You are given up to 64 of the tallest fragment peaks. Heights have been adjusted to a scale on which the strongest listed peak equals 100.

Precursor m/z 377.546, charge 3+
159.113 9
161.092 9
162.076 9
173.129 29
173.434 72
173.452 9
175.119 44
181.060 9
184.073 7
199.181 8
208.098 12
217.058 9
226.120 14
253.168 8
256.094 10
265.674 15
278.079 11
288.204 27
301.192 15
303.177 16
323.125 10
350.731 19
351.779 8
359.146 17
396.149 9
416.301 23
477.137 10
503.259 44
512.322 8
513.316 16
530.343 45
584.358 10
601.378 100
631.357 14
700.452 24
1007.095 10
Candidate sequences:
1. NQSTVANKLR, 99%
Modifications: none
Formula: C46H83N17O16
Theoretical neutral mass: 1129.6204 Da
Matched intensity: 48%
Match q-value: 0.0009
Protein: Stage 0 sporulation protein,DNA-binding protein Spo0J-like (CD630_36730, Q181S5)
Species: Clostridioides difficile
Measured neutral mass: 1129.616 Da
Residues the ladder does not order: N1-T4
Assigned peaks:
601.378  y5+
530.343  y4+
175.119  y1+
288.204  y2+
700.452  y6+
416.301  y3+
350.731  y6++
513.316  y4-NH3+
301.192  y5++
265.674  y4++
584.358  y5-NH3+

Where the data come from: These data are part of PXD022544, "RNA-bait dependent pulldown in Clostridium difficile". Material from Clostridioides difficile 630 was analysed. Recorded for this sample: strain: 630; material: cell lysate; extract: RNA-bait pull-down eluate (streptavidin beads). The peptides come from proteins digested with trypsin. Instrument: Orbitrap Fusion; fragmentation: HCD.